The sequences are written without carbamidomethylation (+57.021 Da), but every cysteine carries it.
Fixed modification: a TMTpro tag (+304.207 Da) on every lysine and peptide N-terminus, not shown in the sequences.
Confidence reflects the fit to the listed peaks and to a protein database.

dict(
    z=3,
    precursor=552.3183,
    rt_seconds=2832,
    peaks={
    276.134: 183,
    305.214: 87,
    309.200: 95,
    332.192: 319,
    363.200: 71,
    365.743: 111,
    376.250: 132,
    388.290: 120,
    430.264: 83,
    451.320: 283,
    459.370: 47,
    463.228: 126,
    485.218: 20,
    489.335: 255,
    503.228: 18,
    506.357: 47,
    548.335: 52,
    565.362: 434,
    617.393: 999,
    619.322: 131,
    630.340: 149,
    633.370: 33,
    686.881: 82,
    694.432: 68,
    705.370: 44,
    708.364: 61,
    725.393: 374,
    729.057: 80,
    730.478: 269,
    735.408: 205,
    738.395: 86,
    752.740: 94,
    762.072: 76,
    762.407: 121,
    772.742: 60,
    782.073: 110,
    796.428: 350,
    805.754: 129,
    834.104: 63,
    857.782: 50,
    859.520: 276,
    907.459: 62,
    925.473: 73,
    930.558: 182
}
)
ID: ALQIEACNK
ID confidence: 99%
Modifications: only the fixed ones
Elemental formula: C59[13C]14H125N15[15N]4O21S
Precursor error: -2.3 ppm
Intensity explained: 59%
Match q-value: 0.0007
Precursor neutral mass: 1653.933 Da
Stretches of unproven order: none
What each peak is: 451.32: y1; 565.36: y2; 725.39: y3; 363.20: y3^2+; 796.43: y4; 925.47: y5; 376.25: b1; 489.34: b2; 617.39: b3; 730.48: b4; 859.52: b5; 930.56: b6; 548.34: y2-17; 708.36: y3-17; 907.46: y5-18; 305.21: tag ion

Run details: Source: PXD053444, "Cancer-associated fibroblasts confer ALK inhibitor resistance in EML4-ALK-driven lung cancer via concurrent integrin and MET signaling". The sample is from Homo sapiens. Urea lysis, reduction/alkylation, Lys-C digestion, TMTpro 16-plex labelling, pooling, high-pH reversed-phase fractionation into 24 concatenated fractions; nanoLC C18 120-min gradient, Q Exactive HF-X, top-20 DDA. Experimental condition: run type: fraction series; extract: whole proteome (no phospho-enrichment); tmt channels: vehicle (DMSO) or ALK inhibitor (AL1), monoculture or coculture with fibroblasts, 4 replicates each; fraction: 17.